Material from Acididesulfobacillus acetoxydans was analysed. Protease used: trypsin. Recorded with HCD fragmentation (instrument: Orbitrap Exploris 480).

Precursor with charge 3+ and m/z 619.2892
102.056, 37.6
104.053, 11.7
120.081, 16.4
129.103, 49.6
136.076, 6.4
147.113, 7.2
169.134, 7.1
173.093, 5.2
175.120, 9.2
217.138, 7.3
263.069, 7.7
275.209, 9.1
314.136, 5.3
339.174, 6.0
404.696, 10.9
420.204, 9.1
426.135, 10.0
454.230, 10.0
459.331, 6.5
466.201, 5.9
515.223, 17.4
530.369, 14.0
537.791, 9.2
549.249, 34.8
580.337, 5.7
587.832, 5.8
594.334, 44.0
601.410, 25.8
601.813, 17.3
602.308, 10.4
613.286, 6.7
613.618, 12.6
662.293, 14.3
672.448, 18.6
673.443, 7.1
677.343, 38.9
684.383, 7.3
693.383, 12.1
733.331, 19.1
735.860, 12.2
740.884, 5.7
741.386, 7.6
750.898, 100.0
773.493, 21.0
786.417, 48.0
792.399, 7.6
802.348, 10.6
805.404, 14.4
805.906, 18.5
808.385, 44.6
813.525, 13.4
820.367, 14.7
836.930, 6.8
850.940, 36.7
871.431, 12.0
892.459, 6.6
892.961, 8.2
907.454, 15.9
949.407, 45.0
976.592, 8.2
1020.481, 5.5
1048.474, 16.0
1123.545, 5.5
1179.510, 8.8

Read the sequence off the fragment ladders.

Precursor m/z = 619.2892, charge = 3+, neutral mass = 1854.846 Da.

y ladder, read from the C-terminal end, beginning with water plus a proton (19.018):
y1 175.120: +156.102 = R
y3 420.204: +245.084 = a gap consistent with M + N
y4 549.249: +129.045 = E
y5 677.343: +128.094 = K
y6 808.385: +131.042 = M
y7 907.454: +99.069 = V
What remains between the final y ion and the whole peptide (MH+)? 948.40 = a gap, left open

b series | from N-terminus | start H+ (1.007):
b(n) 515.223: +514.216 = a gap, left open
b(n) 662.293: +147.070 = F
b(n) 733.331: +71.038 = A
b(n) 820.367: +87.036 = S
b(n) 949.407: +129.040 = E
b(n) 1048.474: +99.067 = V
b(n) 1179.510: +131.036 = M

That gives [gap 514.216]FASEVMKE[gap 245.084]R; these steps do not settle the rest.

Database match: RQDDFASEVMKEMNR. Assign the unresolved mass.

- RQDD: calculated 514.214, observed 514.216
- MN: calculated 245.083, observed 245.084
The peptide's calculated mass is 1854.835 Da.

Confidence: 99%
Annotation:
175.120,y1
420.204,y3
549.249,y4
677.343,y5
339.174,y5 2+
808.385,y6
404.696,y6 2+
907.454,y7
454.230,y7 2+
515.223,b4
662.293,b5
733.331,b6
820.367,b7
949.407,b8
1048.474,b9
1179.510,b10
802.348,b7-H2O
466.201,b8-H2O 2+
1020.481,a9
613.286,precursor-H2O 3+
613.618,precursor-NH3 3+
102.056,E immonium
104.053,M immonium
120.081,F immonium
Apparently also in the isolation window: TAIRRFEEALPTDAETAAAALKK, charge 4, m/z 619.09; its peaks: y1 147.113, b2 173.093, y2 275.209, y4 459.331, y5 530.369, y6 601.410, y7 672.448, y8 773.493